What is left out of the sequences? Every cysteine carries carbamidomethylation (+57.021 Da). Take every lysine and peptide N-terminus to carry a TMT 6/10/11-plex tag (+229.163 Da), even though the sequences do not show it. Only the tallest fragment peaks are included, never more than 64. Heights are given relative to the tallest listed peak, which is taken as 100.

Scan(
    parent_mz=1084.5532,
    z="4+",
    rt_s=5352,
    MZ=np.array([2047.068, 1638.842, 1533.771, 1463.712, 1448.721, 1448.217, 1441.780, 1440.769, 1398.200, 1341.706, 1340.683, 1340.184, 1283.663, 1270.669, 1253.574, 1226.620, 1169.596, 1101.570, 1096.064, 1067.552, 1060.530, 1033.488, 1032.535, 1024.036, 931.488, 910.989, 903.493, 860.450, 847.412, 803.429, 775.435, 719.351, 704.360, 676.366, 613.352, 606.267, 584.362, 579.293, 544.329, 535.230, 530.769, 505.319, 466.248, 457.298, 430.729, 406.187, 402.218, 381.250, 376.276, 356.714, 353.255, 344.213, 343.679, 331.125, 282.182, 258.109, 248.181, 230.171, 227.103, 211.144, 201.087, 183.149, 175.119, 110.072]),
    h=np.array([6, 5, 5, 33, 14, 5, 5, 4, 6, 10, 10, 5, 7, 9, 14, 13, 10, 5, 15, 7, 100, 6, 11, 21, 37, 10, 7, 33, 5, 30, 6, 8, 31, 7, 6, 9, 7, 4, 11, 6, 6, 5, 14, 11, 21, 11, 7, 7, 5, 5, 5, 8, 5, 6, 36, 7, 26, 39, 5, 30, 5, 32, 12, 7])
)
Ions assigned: y1 (175.119), y3 (406.187), y4 (535.230), y5 (606.267), y6 (719.351), y7 (847.412), y8 (1033.488), y10 (1253.574), y12 (1463.712), y13++ (910.989), y15 (2047.068), y15++ (1024.036), y16++ (1067.552), y17++ (1096.064), y18++ (1169.596), y19++ (1226.620), y21++ (1340.184), y23++ (1448.217), b1 (344.213), b2 (457.298), b3 (544.329), b4 (704.360), b5 (803.429), b6 (860.450), b7 (931.488), b8 (1060.530), b10 (1270.669), b11 (1341.706), b12 (1440.769), b14-H2O (1638.842), a4 (676.366), a5 (775.435), a7 (903.493), a8 (1032.535), int PL-CO (183.149), int AE (201.087), int PL (211.144), int EP (227.103), int GAE (258.109), int PLA (282.182), int TDN (331.125), int PLAV (381.250), int PEK (584.362), whole tag (230.171), y21++ 13C (1340.683), b12 13C (1441.780), y23++ 13C (1448.721)
Assignment: NLSCVGAEPLAVTDNLNFGSPEKPIGYWQLAEACR, 0.99
Precursor error: -0.8 ppm
Matched intensity: 84%
Source protein: Phosphoribosylformylglycinamidine synthase subunit PurL (purL, Q55041)
Species: Synechococcus elongatus
Order not shown by the fragments: P9-L10, T13-D14, N15-L16, P21-E22, P24-I25, G26-Y27, A33-C34

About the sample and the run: The sample comes from Synechococcus elongatus PCC 7942 = FACHB-805. Peptides were generated by digestion with trypsin.